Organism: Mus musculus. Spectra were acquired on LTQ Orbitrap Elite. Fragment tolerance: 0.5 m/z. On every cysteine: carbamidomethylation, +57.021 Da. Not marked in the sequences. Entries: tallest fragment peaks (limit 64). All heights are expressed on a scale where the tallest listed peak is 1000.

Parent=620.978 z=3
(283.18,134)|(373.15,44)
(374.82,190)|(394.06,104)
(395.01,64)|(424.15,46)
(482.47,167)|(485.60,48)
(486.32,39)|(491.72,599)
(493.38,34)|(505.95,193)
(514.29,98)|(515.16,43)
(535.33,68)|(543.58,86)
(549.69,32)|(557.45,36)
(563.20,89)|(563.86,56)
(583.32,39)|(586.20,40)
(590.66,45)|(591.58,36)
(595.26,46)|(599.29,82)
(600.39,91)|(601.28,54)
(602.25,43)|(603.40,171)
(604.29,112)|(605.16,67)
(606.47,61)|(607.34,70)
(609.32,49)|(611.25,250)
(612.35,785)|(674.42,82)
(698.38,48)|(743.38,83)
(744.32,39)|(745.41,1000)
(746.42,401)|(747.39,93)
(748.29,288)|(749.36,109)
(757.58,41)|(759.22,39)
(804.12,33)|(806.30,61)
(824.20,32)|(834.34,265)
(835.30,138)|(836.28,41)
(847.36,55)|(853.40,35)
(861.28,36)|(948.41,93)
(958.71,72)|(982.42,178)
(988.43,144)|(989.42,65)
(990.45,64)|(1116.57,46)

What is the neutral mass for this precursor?
From (m/z − 1.00728) × 3 we get 1859.912 Da.

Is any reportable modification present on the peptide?
No modification to report.

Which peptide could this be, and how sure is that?
VREECCPGKPLNVFR
Match confidence: 0.99

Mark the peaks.
mz,ion
535.33,y4
745.41,y6
834.34,b6
988.43,b8
1116.57,b9
607.34,b10²⁺
563.20,b14³⁺
514.29,b4 or y9²⁺
674.42,y11²⁺ or b5
746.42,y6 isotope
835.30,b6 isotope
989.42,b8 isotope

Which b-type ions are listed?
b6, b8, b9, b10 and b14.

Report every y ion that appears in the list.
y4 and y6.

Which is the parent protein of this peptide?
Leucine--tRNA ligase, cytoplasmic (Lars1, Q8BMJ2), residues 1050 to 1064.

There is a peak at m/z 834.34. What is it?
The signal at m/z 834.34 corresponds to b6, namely the first 6 residues (VREECC), charge 1+.